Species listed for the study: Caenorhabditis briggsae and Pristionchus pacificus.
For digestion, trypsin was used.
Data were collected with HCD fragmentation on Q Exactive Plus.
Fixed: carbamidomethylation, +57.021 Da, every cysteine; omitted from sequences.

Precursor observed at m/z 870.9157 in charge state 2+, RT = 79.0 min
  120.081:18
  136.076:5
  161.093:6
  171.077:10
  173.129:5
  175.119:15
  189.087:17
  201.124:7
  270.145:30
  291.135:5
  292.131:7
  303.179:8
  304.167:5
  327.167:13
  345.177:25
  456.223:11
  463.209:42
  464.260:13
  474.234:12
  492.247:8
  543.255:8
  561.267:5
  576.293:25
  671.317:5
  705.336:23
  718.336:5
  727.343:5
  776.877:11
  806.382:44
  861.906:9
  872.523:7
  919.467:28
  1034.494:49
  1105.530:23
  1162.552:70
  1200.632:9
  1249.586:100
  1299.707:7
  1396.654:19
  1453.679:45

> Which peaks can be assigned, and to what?
y1 = 175.119, y2 = 303.179, y3 = 463.209, y4 = 576.293, y5 = 705.336, y6 = 806.382, y7 = 919.467, y8 = 1034.494, y9 = 1105.530, y10 = 1162.552, y11 = 1249.586, y12 = 1396.654, y13 = 1453.679, y13++ = 727.343, y14++ = 776.877, b2 = 189.087, b4 = 345.177, b5 = 492.247, y13-H2O++ = 718.336, b2-H2O = 171.077, b3-H2O = 270.145, b4-H2O = 327.167, b5-H2O = 474.234, b6-H2O = 561.267, a2 = 161.093, prec-H2O++ = 861.906, int. TV-CO = 173.129, int. TV = 201.124, int. GFS = 292.131, int. VGF = 304.167, immonium F = 120.081

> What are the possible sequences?
1. STVGFSGADLTEICQR (prob. 0.99)